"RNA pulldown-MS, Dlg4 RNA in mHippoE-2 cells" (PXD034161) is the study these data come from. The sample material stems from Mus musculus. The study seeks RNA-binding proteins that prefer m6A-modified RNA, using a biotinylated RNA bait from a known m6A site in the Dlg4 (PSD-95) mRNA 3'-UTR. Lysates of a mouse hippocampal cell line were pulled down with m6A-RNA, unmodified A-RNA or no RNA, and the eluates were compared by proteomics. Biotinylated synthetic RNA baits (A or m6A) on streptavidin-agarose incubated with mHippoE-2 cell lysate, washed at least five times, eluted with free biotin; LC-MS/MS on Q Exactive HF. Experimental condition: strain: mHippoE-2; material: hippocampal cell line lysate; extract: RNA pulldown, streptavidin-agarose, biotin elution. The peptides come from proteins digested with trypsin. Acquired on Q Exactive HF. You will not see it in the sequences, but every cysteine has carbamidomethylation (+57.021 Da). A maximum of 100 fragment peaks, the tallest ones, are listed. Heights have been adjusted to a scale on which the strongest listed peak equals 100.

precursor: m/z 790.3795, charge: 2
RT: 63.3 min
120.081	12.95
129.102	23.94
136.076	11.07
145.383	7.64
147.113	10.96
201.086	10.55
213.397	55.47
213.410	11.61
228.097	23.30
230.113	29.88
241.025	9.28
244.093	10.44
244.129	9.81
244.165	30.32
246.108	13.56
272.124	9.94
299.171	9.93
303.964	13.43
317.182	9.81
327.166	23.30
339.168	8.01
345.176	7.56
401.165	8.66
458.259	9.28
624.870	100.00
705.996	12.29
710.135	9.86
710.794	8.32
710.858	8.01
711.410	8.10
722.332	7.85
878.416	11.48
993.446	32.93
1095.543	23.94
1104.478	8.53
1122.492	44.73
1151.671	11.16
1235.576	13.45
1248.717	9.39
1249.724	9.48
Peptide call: TGSVLEN[Deamidated]GVSDFEPK
ID confidence: 0.99
Competing matches: none found
PTMs: deamidation on N7; Mass error: +2.0 ppm; Matched intensity: 45%; Cleavages seen: 8 of 14; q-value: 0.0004; Observed mass: 1578.744 Da; Order not fixed by the main ion series: T1-S3, G8-V9, S10-E13
Fragment matches: 120.081 is imm(F), 129.102 is y1-H2O, 147.113 is y1, 228.097 is b3-H2O, 244.129 is GSV internal, 244.165 is y2, 246.108 is b3, 272.124 is N[Deamidated]GV internal, 317.182 is a4, 327.166 is b4-H2O, 345.176 is b4, 401.165 is EN[Deamidated]GV internal, 458.259 is b5, 722.332 is y6, 878.416 is y8, 993.446 is y9, 1104.478 is y10-H2O, 1122.492 is y10, 1235.576 is y11